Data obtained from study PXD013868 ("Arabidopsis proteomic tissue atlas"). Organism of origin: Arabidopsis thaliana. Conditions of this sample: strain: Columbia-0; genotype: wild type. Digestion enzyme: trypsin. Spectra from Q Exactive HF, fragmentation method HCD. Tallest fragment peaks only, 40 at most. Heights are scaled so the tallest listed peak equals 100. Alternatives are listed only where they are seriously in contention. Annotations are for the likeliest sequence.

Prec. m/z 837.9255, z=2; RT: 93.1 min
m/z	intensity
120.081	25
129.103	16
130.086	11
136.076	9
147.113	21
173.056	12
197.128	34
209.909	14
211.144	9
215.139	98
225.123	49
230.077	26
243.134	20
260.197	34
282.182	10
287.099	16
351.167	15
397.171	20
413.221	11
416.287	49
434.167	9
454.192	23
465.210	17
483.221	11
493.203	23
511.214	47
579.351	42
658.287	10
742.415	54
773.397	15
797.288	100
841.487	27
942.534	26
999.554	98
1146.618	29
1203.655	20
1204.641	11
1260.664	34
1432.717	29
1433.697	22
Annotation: 999.554 = y_9, 215.139 = a_2, 742.415 = y_6, 416.287 = y_4, 225.123 = b_2-18, 511.214 = b_6-18, 579.351 = y_5, 260.197 = y_2, 1260.664 = y_12, 1146.618 = y_10, 1432.717 = y_14, 841.487 = y_7, 230.077 = int(GDG), 942.534 = y_8, 120.081 = immonium F, 454.192 = b_5-18, 147.113 = y_1, 1203.655 = y_11, 243.134 = b_2, 397.171 = b_4-18, 287.099 = int(GDGG), 129.103 = y_1-18, 773.397 = y_15^2+, 173.056 = int(GD), 130.086 = y_1-17, 483.221 = int(VYYG), 658.287 = b_7-18, 136.076 = immonium Y
Best candidate: ELGDGGFGTVYYGVLK
How sure: 0.99
Alternatives: none
Modified residues: none
Elemental formula: C78H115N17O24
Monoisotopic mass: 1673.8301 Da
Mass error: +3.8 ppm
Matched intensity: 76%
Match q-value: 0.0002
Order not shown by the fragments: G3-D4, G13-V14